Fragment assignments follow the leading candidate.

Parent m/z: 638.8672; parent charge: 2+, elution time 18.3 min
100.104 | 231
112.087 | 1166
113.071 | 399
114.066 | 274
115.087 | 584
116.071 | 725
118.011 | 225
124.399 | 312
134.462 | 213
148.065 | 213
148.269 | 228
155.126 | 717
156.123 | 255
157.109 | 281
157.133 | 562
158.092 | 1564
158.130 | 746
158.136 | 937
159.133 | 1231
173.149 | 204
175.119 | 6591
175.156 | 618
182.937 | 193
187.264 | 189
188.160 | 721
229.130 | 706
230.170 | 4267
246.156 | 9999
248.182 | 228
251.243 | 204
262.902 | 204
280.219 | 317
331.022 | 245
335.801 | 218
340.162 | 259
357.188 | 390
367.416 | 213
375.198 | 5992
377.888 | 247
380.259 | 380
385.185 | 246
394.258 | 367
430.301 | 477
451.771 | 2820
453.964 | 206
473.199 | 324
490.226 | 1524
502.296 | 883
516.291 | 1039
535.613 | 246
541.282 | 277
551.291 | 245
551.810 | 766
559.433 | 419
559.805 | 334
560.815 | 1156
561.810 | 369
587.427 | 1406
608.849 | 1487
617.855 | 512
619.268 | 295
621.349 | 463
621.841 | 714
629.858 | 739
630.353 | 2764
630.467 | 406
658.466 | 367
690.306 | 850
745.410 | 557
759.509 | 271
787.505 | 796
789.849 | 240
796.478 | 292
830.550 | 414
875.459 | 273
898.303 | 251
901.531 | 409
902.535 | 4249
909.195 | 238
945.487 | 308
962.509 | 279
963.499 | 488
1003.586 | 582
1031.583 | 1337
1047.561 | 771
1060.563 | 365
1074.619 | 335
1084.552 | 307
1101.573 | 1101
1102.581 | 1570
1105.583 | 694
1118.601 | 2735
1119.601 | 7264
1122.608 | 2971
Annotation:
m/z 175.119: y1 +R
m/z 246.156: y2 +A
m/z 375.198: y3 +E
m/z 490.226: y4 +D
m/z 619.268: y5 +E
m/z 690.306: y6 +A
m/z 587.427: b1 +(tmt)-K(tmt)
m/z 658.466: b2 +A
m/z 787.505: b3 +E
m/z 902.535: b4 +D
m/z 451.771: b4²⁺
m/z 1031.583: b5 +E
m/z 516.291: b5²⁺
m/z 551.810: b6²⁺ +A
m/z 157.109: y1-H2O
m/z 158.092: y1-NH3
m/z 229.130: y2-NH3
m/z 357.188: y3-H2O
m/z 473.199: y4-NH3
m/z 559.433: a1
m/z 630.467: a2
m/z 759.509: a3
m/z 1003.586: a5
m/z 629.858: prec-H2O²⁺
m/z 630.353: prec-NH3²⁺
m/z 112.087: imm R-NH3
m/z 230.170: cleaved tag
Matches: {"(tmt)-K(tmt)AEDEAR": "98%"}
PTMs: a TMT 6/10/11-plex tag on the N-terminus and a TMT 6/10/11-plex tag on K1 | Molecular formula: C48[13C]8H95N13[15N]2O18 | Theoretical neutral mass: 1275.7189 Da | Precursor error: +0.8 ppm | Cleavages seen: 6 of 6 | Measured neutral mass: 1275.720 Da

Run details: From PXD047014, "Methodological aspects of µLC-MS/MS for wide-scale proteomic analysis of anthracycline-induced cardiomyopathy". The sample was obtained from Oryctolagus cuniculus. Conditions of this sample: strain: New Zealand White; material: left ventricular myocardium; tmt channels: daunorubicin-treated and saline control, 3 animals each. Cleavage enzyme: trypsin. Fragmentation was carried out by HCD, with Q Exactive as the instrument.